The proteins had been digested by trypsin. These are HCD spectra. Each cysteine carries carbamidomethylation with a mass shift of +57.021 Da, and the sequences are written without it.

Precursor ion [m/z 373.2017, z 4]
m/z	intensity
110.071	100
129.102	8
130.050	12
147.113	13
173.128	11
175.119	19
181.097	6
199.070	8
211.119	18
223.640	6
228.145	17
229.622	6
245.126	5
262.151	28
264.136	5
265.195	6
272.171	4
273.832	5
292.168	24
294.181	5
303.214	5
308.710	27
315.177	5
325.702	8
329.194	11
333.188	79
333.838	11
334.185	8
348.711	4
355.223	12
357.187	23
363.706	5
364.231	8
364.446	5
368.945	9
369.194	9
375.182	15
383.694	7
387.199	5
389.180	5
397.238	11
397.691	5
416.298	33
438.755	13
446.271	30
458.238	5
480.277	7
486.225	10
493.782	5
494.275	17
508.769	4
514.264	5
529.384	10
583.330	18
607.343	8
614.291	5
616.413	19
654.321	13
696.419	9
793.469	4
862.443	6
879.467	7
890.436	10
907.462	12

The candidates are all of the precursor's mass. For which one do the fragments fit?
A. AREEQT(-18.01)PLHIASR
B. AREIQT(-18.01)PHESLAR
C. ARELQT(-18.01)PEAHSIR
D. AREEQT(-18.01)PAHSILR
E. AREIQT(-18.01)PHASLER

A = AREEQT(-18.01)PLHIASR. Matching the b and y ions to the spectrum gives 18 for A, 6 for B, 6 for C, 11 for D and 4 for E.

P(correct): 90%
What each peak is: 110.071 = H immonium, 333.188 = y3, 446.271 = y4, 262.151 = y2, 292.168 = y5++, 357.187 = b3, 175.119 = y1, 583.330 = y5, 211.119 = b2-NH3, 228.145 = b2, 494.275 = y9-NH3++, 438.755 = y8++, 907.462 = b8, 329.194 = a3, 397.238 = y7++, 890.436 = b8-NH3, 486.225 = b4, 696.419 = y6, 368.945 = parent-NH3++++, 369.194 = parent-NH3++++ iso1, 364.231 = int(LHI), 879.467 = a8, 181.097 = int(T(-18.01)P), 223.640 = y4++, 458.238 = a4, 245.126 = y2-NH3, 315.177 = y3-H2O, 294.181 = int(T(-18.01)PL), 397.691 = b7++, 389.180 = b7-NH3++, 614.291 = b5, 493.782 = y9-H2O++, 793.469 = y7, 348.711 = y6++